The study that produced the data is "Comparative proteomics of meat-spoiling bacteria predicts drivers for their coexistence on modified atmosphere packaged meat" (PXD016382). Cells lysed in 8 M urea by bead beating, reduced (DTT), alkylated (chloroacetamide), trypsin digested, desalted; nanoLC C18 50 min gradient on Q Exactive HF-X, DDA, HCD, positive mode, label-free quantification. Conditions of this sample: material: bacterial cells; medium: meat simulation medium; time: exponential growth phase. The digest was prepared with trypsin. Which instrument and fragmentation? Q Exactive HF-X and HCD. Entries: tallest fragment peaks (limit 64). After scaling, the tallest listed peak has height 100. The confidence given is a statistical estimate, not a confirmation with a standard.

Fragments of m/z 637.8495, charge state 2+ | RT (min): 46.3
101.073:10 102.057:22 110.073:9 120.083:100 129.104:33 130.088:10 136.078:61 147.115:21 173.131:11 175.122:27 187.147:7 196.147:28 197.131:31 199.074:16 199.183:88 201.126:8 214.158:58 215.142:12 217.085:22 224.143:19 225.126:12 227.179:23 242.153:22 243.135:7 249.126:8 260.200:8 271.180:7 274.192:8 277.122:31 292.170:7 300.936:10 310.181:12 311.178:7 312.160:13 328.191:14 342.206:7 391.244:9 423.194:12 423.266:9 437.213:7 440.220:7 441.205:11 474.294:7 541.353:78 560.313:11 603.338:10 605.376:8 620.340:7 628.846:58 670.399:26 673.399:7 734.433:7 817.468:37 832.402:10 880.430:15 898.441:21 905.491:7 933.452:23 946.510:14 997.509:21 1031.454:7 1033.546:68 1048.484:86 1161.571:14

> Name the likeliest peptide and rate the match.
QLSEFEPAVVR (99%)

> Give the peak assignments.
101.073 -> a1 | 102.057 -> immonium E | 120.083 -> immonium F | 173.131 -> int LS-28 | 175.122 -> y1 | 199.074 -> int SE-18 | 201.126 -> int LS | 214.158 -> a2 | 217.085 -> int SE | 224.143 -> b2-18 | 225.126 -> b2-17 | 242.153 -> b2 | 249.126 -> int EF-28 | 271.180 -> y5^2 | 274.192 -> y2 | 277.122 -> int EF | 311.178 -> b3-18 | 312.160 -> b3-17 | 440.220 -> b4-18 | 441.205 -> b4-17 | 541.353 -> y5 | 628.846 -> parent-18^2 | 670.399 -> y6 | 817.468 -> y7 | 946.510 -> y8 | 1033.546 -> y9